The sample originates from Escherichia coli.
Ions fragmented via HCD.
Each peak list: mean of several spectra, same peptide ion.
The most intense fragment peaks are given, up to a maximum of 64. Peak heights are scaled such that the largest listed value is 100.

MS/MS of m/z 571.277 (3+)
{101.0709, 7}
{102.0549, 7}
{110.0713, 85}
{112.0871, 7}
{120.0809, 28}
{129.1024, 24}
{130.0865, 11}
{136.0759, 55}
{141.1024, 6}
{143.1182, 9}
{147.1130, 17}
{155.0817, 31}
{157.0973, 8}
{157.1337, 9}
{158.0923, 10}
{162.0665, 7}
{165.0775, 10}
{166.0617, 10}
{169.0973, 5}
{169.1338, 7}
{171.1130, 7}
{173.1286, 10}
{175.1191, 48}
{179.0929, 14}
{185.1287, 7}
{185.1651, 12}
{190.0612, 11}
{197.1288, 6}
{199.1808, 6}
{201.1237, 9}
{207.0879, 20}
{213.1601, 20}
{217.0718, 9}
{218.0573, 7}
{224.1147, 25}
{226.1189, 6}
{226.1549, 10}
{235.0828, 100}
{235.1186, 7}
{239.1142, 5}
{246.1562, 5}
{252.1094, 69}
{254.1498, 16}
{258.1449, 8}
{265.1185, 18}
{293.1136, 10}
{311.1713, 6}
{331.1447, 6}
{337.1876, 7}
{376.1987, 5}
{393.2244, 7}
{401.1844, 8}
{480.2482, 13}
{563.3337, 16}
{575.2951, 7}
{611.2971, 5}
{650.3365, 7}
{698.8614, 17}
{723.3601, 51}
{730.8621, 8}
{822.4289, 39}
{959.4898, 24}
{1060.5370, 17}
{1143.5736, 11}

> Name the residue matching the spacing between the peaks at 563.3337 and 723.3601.
The spacing of 160.0264 matches cysteine (C) with carbamidomethylation, whose residue mass is 160.0306.

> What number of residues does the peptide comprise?
15 residues.

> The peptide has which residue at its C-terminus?
Arginine, written R.

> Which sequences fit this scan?
NHPGVM[Oxidation]THVC[Carbamidomethyl]GLFAR
Estimated probability: 0.99
Not ruled out: none in contention

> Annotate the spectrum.
y1 +R = 175.1191, y2 +A = 246.1562, y3 +F = 393.2244, y5 +GL = 563.3337, y6 +C[Carbamidomethyl] = 723.3601, y7 +V = 822.4289, y8 +H = 959.4898, y8^2+ = 480.2482, y9 +T = 1060.5370, y13^2+ = 730.8621, b2 +NH = 252.1094, y1-NH3 = 158.0923, y3-NH3 = 376.1987, y10-CH4SO = 1143.5736, y13-CH4SO^2+ = 698.8614, b2-NH3 = 235.0828, a2 = 224.1147, internal-GV-CO = 129.1024, internal-GL-CO = 143.1182, internal-PG = 155.0817, internal-GV = 157.0973, internal-GL = 171.1130, internal-C[Carbamidomethyl]G-CO = 190.0612, internal-C[Carbamidomethyl]G = 218.0573, internal-HP = 235.1186, internal-TH = 239.1142, internal-PGV = 254.1498, internal-C[Carbamidomethyl]GL = 331.1447, internal-PGVM[Oxidation] = 401.1844, Imm-H = 110.0713, Imm-R-NH3 = 112.0871, Imm-F = 120.0809

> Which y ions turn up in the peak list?
y1, y2, y3, y5, y6, y7, y8, y9 and y13.

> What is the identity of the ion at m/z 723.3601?
m/z 723.3601 is y6: the last 6 residues (CGLFAR), charge 1+.

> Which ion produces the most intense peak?
The ion b2-NH3 gives the peak at m/z 235.0828; it corresponds to the first 2 residues (NH), charge 1+ after loss of ammonia.